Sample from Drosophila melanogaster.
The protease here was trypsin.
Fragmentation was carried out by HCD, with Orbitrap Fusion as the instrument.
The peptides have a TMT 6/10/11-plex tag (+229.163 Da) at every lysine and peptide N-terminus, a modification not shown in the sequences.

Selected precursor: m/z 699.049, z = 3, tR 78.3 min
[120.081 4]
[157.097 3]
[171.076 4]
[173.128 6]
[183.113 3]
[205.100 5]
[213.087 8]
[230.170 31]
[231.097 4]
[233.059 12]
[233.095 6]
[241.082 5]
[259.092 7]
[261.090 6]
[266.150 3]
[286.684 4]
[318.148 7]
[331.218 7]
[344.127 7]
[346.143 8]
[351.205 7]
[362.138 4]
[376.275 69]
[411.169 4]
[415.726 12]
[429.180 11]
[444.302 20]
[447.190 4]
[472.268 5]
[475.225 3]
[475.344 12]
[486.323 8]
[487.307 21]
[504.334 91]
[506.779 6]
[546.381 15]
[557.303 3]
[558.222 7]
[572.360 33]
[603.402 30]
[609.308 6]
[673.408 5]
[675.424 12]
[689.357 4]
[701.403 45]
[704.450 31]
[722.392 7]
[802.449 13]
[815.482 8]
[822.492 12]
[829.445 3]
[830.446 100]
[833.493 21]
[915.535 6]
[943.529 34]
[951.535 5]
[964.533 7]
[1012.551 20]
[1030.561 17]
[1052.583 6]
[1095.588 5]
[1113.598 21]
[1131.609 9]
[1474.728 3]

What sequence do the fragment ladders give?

Precursor m/z 699.049, charge 3+, neutral mass 2094.125 Da.

The y ladder begins at 19.018 (water plus a proton) and is read from the C-terminus:
y1 376.275: +357.257 = K(+229.16)
y2 504.334: +128.059 = Q
y3 603.402: +99.068 = V
y4 704.450: +101.048 = T
y5 833.493: +129.043 = E
y6 964.533: +131.040 = M
Last y ion to whole peptide (MH+): 1130.60 = an unresolved gap

The b ladder begins at 1.007 (a proton) and is read from the N-terminus:
b1 331.218: +330.211 = T with the terminal +229.16
b2 444.302: +113.084 = L/I
b3 572.360: +128.058 = Q
b4 701.403: +129.043 = E
b5 830.446: +129.043 = E
b6 943.529: +113.083 = L/I
b7 1030.561: +87.032 = S
b8 1131.609: +101.048 = T

The peptide assignment is TLQEELSTMETVQK, for which the calculated mass is 2094.128 Da. The ladders do not distinguish L from I.

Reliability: 99%
Matched peaks: 376.275 -> y1, 504.334 -> y2, 603.402 -> y3, 704.450 -> y4, 833.493 -> y5, 964.533 -> y6, 331.218 -> b1, 444.302 -> b2, 572.360 -> b3, 701.403 -> b4, 830.446 -> b5, 943.529 -> b6, 1030.561 -> b7, 1131.609 -> b8, 486.323 -> y2-H2O, 487.307 -> y2-NH3, 815.482 -> y5-H2O, 689.357 -> y10-NH3(2+), 1012.551 -> b7-H2O, 1113.598 -> b8-H2O, 1474.728 -> b11-H2O, 673.408 -> a4, 802.449 -> a5, 915.535 -> a6, 205.100 -> internal TM-CO, 213.087 -> internal ET-H2O, 231.097 -> internal ET, 233.095 -> internal TM, 241.082 -> internal EE-H2O, 259.092 -> internal EE, 261.090 -> internal ME, 344.127 -> internal TME-H2O, 362.138 -> internal TME, 230.170 -> whole tag